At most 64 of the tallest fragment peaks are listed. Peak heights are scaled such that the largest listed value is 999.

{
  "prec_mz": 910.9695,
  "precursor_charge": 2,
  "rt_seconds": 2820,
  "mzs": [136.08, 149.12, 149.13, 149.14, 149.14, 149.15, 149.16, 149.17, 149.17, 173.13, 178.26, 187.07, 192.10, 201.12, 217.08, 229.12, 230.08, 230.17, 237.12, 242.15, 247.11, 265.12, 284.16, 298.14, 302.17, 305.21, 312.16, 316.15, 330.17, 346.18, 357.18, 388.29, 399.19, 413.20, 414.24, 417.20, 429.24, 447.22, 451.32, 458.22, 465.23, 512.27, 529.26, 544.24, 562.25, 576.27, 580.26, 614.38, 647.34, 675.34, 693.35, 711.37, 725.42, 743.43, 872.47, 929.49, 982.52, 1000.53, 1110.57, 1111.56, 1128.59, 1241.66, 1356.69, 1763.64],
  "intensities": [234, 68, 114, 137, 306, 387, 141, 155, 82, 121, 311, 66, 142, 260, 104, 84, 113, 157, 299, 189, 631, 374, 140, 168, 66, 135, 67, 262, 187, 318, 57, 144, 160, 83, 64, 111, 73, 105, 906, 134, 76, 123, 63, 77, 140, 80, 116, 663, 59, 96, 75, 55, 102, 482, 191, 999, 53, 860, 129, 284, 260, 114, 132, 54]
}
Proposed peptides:
  YTVTDLQAGEEYK[TMTpro] - 99%
Formula: C75[13C]7H126N16[15N]2O28
Calculated monoisotopic mass: 1819.9164 Da
Matched intensity: 76%
Bonds covered: 10 of 12
Organism: Mus musculus
Neutral mass: 1819.924 Da
Peak annotations: imm Y 136.08 | int TV-28 173.13 | int GE 187.07 | int TV 201.12 | int TD 217.08 | int DL 229.12 | a2 237.12 | int LQ 242.15 | b2-18 247.11 | b2 265.12 | int TVT-18 284.16 | int VTD-18 298.14 | int TVT 302.17 | whole tag 305.21 | int TDL-18 312.16 | int VTD 316.15 | int TDL 330.17 | b3-18 346.18 | int DLQ 357.18 | int TVTD 417.20 | int VTDL 429.24 | b4-18 447.22 | y1 451.32 | int TDLQ 458.22 | b4 465.23 | b5-18 562.25 | b5 580.26 | y2 614.38 | b6-18 675.34 | b6 693.35 | y3-18 725.42 | y3 743.43 | y4 872.47 | y5 929.49 | y6-18 982.52 | y6 1000.53 | y7-18 1110.57 | y7-17 1111.56 | y7 1128.59 | y8 1241.66 | y9 1356.69

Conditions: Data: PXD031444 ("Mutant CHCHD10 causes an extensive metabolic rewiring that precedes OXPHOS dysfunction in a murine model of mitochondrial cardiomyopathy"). The sample derives from Mus musculus. The sample: material: heart. Digest: trypsin. The peptide ions were fragmented by HCD; the mass spectrometer was Orbitrap Fusion Lumos.